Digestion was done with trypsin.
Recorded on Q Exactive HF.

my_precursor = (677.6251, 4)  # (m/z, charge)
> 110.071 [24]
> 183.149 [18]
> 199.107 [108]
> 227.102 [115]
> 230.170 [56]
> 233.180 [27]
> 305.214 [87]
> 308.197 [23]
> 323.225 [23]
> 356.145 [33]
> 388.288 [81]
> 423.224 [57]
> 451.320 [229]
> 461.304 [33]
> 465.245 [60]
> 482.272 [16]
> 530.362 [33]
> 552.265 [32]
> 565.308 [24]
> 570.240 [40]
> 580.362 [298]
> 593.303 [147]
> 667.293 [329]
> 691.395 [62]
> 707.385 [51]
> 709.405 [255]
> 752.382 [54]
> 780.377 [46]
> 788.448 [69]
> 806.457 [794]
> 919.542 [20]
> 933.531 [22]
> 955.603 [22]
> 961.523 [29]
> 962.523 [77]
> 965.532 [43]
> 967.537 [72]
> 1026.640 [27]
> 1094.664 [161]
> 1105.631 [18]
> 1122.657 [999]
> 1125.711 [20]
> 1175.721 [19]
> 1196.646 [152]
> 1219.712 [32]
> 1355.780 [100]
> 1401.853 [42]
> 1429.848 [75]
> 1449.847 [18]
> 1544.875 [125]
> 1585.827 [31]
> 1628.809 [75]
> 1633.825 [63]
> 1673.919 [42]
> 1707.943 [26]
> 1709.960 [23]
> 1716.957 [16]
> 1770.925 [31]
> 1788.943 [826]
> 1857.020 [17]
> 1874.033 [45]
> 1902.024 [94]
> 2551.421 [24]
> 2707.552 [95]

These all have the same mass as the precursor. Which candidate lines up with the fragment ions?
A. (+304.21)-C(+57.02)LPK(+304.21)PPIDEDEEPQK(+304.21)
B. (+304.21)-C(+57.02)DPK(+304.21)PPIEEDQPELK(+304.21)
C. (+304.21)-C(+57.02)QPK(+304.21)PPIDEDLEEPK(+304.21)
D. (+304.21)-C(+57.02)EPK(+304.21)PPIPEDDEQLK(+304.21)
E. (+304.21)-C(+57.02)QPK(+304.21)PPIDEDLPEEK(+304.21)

Answer: E, (+304.21)-C(+57.02)QPK(+304.21)PPIDEDLPEEK(+304.21).

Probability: 99%
Marked peaks: 199.107 = internal-PE-CO | 227.102 = internal-PE | 305.214 = tag ion | 308.197 = internal-PPI | 356.145 = internal-PEE | 423.224 = internal-PPID | 451.320 = y1 | 465.245 = b1 | 530.362 = internal-PK(+304.21) | 552.265 = internal-PPIDE | 565.308 = a2 | 570.240 = internal-PIDED | 580.362 = y2 | 593.303 = b2 | 667.293 = internal-PPIDED | 691.395 = y3-H2O | 709.405 = y3 | 788.448 = y4-H2O | 806.457 = y4 | 919.542 = y5 | 1094.664 = a4 | 1105.631 = b4-NH3 | 1122.657 = b4 | 1219.712 = b5 | 1401.853 = a7 | 1429.848 = b7 | 1544.875 = b8 | 1585.827 = y11 | 1673.919 = b9 | 1770.925 = b10-H2O | 1788.943 = b10 | 1874.033 = a11 | 1902.024 = b11